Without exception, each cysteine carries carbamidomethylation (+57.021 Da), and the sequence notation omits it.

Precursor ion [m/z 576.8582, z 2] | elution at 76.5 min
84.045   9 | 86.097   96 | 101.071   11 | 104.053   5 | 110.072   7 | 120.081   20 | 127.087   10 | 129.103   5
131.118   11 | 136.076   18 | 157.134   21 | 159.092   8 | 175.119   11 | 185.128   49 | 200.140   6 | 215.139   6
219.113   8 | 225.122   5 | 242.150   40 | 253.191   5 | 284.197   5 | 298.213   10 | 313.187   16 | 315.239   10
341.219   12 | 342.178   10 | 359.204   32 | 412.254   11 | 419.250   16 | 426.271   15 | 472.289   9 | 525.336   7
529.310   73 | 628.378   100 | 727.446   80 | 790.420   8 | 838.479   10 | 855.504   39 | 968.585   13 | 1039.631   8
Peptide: LALQVVGLPSR
Probability correct: 99%
Not ruled out: none found
Elemental formula: C52H93N15O14 | Calculated monoisotopic mass: 1151.7026 Da | Precursor mass error: -0.7 ppm | Matched intensity: 84% | Protein match: Glycine--tRNA ligase beta subunit (glyS, A0A3G8M4K5) | Neutral mass: 1151.702 Da
Identified fragments: 84.045 = Q-NH3 immonium; 86.097 = L/I immonium; 101.071 = Q immonium; 157.134 = a2; 175.119 = y1; 185.128 = b2; 242.150 = int(LQ); 298.213 = b3; 313.187 = int(ALQ); 341.219 = int(LQV); 342.178 = y3-NH3; 359.204 = y3; 412.254 = int(ALQV); 419.250 = y8-H2O++; 426.271 = b4; 472.289 = y4; 525.336 = b5; 529.310 = y5; 628.378 = y6; 727.446 = y7; 838.479 = y8-NH3; 855.504 = y8; 968.585 = y9; 1039.631 = y10

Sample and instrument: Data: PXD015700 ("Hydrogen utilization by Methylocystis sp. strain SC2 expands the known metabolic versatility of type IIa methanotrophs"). The analysed material came from Methylocystis hydrogenophila. Sample conditions: strain: SC2; material: cells. For digestion, trypsin was used. Analysis was carried out on Q Exactive.